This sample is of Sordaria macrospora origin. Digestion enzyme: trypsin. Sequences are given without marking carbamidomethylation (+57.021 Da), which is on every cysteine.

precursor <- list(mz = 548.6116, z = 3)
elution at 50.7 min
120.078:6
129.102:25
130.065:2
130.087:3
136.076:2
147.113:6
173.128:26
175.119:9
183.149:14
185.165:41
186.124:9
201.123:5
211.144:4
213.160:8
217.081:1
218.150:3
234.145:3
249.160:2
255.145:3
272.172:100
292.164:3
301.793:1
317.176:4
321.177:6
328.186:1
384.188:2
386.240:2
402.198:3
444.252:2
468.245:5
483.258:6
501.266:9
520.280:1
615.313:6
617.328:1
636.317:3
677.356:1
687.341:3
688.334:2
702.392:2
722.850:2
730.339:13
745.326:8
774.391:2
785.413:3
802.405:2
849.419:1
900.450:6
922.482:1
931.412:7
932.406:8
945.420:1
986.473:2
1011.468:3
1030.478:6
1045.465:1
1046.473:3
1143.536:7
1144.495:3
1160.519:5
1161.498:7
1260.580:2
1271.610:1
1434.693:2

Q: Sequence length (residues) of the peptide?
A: 14 residues long.

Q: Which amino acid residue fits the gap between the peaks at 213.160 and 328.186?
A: Peak-to-peak difference 115.026; matches aspartate (D), residue mass 115.027.

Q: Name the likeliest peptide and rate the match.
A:
1. LVDTGKVWGWDDPR, probability 99%

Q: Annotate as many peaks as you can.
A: 175.119 (y(1)); 185.165 (a(2)); 186.124 (int(GK)); 213.160 (b(2)); 217.081 (int(DT)); 255.145 (y(2)-NH3); 272.172 (y(2)); 328.186 (b(3)); 386.240 (int(TGKV)); 402.198 (int(DTGK)); 468.245 (b(5)-H2O); 745.326 (y(6)); 931.412 (y(7)); 1030.478 (y(8))

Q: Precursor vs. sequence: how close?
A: The theoretical m/z is 548.6107, which gives an error of +1.6 ppm.